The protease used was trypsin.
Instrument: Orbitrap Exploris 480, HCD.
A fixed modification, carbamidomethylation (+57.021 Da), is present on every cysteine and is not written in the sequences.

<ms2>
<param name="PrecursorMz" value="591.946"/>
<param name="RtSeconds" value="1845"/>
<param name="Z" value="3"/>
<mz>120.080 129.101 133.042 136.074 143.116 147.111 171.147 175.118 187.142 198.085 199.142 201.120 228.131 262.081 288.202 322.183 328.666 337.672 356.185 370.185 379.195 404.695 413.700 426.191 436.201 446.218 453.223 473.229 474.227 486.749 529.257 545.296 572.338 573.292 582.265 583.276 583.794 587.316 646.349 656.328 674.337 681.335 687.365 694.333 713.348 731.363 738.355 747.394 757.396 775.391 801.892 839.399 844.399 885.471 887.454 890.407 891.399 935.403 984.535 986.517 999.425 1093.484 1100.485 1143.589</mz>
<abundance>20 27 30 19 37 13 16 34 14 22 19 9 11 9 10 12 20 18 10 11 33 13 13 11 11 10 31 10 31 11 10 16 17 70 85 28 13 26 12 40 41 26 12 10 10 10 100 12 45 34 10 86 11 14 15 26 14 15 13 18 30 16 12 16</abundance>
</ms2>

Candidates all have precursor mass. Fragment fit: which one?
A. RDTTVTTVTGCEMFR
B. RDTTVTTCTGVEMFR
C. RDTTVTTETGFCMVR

Candidate B: RDTTVTTCTGVEMFR.

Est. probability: 99%
Marked peaks: 738.355 is y6; 839.399 is y7; 582.265 is y4; 573.292 is b5; 674.337 is b6; 656.328 is b6-H2O; 175.118 is y1; 775.391 is b7; 379.195 is b7-H2O^2; 453.223 is y3; 474.227 is b4; 999.425 is y8; 133.042 is immonium C(cam); 681.335 is y5; 328.666 is b6-H2O^2; 120.080 is immonium F; 337.672 is b6^2; 545.296 is a5; 1093.484 is b10; 935.403 is b8; 1100.485 is y9; 747.394 is a7; 646.349 is a6; 322.183 is y2; 436.201 is y3-NH3; 201.120 is int TV; 262.081 is int TC